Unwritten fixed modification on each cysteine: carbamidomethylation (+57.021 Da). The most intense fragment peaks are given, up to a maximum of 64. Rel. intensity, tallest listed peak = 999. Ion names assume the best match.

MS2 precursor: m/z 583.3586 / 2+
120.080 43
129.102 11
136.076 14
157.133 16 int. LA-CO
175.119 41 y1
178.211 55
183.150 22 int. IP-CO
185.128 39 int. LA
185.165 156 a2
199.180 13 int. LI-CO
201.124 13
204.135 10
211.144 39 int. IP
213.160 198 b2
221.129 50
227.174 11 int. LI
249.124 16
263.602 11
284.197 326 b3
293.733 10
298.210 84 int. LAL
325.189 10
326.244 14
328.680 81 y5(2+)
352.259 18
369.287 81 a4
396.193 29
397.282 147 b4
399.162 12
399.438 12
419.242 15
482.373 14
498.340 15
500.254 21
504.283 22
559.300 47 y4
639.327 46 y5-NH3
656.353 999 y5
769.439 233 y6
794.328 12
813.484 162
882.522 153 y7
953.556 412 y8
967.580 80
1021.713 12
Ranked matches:
- VLALIPPWTR	near certain, 99%
Modified residues: none | Calculated mass: 1164.7019 Da | Intensity explained: 82% | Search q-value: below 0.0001 | From protein: Elongator complex protein 3 (LOC113494549, A0A7E5VKB9) | Residues: 353-362 | Residues whose order the peaks leave open: V1-L2, P7-T9

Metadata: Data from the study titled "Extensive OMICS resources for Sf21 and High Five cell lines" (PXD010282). The study covers Spodoptera frugiperda and Trichoplusia ni. Recorded for this sample: strain: High Five; material: cells; extract: tryptic peptides, high pH reversed-phase prefractionated; method: MaxQuant Andromeda peak list, HCD FTMS. Digest: trypsin. Fragment peaks have been charge-reduced to 1+ wherever their charge could be determined.